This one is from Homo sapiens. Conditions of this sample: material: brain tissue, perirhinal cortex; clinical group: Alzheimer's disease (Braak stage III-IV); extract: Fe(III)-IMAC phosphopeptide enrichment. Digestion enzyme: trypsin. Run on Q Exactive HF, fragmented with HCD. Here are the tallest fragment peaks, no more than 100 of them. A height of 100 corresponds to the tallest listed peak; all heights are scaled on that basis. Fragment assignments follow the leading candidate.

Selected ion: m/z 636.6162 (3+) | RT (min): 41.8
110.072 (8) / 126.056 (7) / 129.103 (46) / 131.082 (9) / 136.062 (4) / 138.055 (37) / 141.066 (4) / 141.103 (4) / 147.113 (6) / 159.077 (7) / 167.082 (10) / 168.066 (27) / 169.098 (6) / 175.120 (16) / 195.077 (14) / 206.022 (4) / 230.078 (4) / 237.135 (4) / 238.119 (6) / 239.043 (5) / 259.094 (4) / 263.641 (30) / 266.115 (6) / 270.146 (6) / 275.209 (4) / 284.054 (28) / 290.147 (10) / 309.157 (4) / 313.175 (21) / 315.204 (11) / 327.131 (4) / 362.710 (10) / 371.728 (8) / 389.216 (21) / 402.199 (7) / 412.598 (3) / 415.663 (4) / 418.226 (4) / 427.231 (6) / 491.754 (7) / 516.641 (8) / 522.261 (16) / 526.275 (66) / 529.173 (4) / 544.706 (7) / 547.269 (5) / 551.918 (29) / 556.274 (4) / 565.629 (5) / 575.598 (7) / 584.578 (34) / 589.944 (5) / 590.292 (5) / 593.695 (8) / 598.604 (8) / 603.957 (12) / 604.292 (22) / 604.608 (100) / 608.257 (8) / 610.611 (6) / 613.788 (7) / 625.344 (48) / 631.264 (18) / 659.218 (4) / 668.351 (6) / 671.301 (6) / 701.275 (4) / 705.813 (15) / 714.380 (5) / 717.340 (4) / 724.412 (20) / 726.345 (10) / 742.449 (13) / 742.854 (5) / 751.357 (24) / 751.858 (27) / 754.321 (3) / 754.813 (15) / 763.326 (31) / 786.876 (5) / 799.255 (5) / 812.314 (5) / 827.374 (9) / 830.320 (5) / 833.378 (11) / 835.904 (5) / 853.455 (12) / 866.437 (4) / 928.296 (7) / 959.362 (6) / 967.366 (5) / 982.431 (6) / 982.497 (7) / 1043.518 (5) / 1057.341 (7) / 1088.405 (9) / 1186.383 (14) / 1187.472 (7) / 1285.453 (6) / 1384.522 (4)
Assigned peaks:
* 147.11 = y_1
* 275.21 = y_2
* 742.45 = y_6
* 371.73 = y_6++
* 751.36 = y_13++
* 786.88 = y_14++
* 239.04 = b_2
* 129.10 = y_1-H2O
* 141.07 = b_2-H3PO4
* 238.12 = b_3-H3PO4
* 309.16 = b_4-H3PO4
* 967.37 = b_10-H3PO4
* 603.96 = parent-H3PO4+++
* 604.29 = parent-H3PO4+++ 13C
* 751.86 = y_13++ 13C
Possible sequences: {"AS[Phospho]PAPDDTDDTPQELKK": 0.90}
Modified residues: phosphorylation on S2; Matched intensity: 16%; Bonds covered: 6 of 16; Measured neutral mass: 1906.827 Da; Residues the ladder does not order: A1-S2, P5-T11, P12-L15